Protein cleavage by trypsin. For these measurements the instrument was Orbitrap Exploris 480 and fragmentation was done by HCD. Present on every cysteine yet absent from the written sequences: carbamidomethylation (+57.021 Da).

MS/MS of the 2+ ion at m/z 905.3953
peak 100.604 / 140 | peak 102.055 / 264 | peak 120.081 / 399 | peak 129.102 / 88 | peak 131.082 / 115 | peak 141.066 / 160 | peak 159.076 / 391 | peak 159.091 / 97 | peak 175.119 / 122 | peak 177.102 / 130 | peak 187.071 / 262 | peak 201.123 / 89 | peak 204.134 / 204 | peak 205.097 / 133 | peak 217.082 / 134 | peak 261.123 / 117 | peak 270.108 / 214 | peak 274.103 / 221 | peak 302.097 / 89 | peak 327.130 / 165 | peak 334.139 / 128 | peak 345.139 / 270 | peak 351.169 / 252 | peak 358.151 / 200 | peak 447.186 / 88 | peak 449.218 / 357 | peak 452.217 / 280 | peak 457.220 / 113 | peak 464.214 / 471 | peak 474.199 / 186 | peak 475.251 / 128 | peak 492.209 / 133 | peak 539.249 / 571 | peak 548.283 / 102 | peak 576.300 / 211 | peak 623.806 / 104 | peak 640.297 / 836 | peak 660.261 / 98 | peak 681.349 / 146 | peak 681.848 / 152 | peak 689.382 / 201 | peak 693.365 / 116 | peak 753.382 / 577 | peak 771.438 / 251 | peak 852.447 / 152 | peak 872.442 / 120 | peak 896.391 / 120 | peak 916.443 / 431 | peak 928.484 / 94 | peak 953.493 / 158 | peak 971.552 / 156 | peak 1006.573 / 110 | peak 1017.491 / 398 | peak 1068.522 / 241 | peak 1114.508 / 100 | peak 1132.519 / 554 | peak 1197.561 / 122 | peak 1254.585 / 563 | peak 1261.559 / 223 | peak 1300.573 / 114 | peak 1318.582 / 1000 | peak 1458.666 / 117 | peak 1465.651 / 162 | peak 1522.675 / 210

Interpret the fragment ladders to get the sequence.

A neutral mass of 1808.776 Da follows from the precursor at m/z 905.3953 with charge 2+.

The y-ion series, read from the C-terminus, with a start of 19.018 (water plus a proton):
y2 204.134: +185.116 = a gap that may be G + K (this step gives no order)
y3 351.169: +147.035 = M(+15.99)
y4 452.217: +101.048 = T
y5 539.249: +87.032 = S
y6 640.297: +101.048 = T
y7 753.382: +113.085 = L/I
y8 916.443: +163.061 = Y
y9 1017.491: +101.048 = T
y10 1132.519: +115.028 = D
y11 1261.559: +129.040 = E
y12 1318.582: +57.023 = G
y13 1465.651: +147.069 = F
y14 1522.675: +57.024 = G
Between the last y ion and the whole peptide (MH+): 287.11 = a gap that may be T + W (this step gives no order)

Here is the b series, read from the N-terminus and starting from a proton (1.007):
b2 159.076: +158.069 = a gap that may be A + S, or G + T (this step gives no order)
b ion 345.139: +186.063 = a gap that may be W, or A + D, or E + G (this step gives no order)
b ion 492.209: +147.070 = F

The complement of y 1522.675 lies 129.04 from b 159.076: E

From these steps alone: [158.069]EGFGEDTYLTSTM(+15.99)[185.116]. Mass does not tell L from I, so L stands for either.

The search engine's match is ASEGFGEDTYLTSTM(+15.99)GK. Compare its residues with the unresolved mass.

158.069 Da is AS, whose residues add up to 158.069.
185.116 Da is GK, whose residues add up to 185.116.
Calculated mass 1808.777 Da; observed 1808.776 Da.

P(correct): 0.99
Fragment assignments: 102.055 imm(E) | 120.081 imm(F) | 129.102 y1-H2O | 131.082 a2 | 141.066 b2-H2O | 159.076 b2 | 177.102 int. GF-CO | 187.071 int. EG | 204.134 y2 | 205.097 int. GF | 217.082 int. SE | 270.108 b3-H2O | 274.103 int. SEG | 302.097 int. GED | 327.130 b4-H2O | 334.139 y3-NH3 | 345.139 b4 | 351.169 y3 | 452.217 y4 | 464.214 a5 | 474.199 b5-H2O | 475.251 y5-CH4SO | 492.209 b5 | 539.249 y5 | 576.300 y6-CH4SO | 640.297 y6 | 660.261 b7-H2O | 689.382 y7-CH4SO | 753.382 y7 | 852.447 y8-CH4SO | 896.391 prec-H2O++ | 916.443 y8 | 953.493 y9-CH4SO | 1017.491 y9 | 1068.522 y10-CH4SO | 1114.508 y10-H2O | 1132.519 y10 | 1197.561 y11-CH4SO | 1254.585 y12-CH4SO | 1261.559 y11 | 1300.573 y12-H2O | 1318.582 y12 | 1458.666 y14-CH4SO | 1465.651 y13 | 1522.675 y14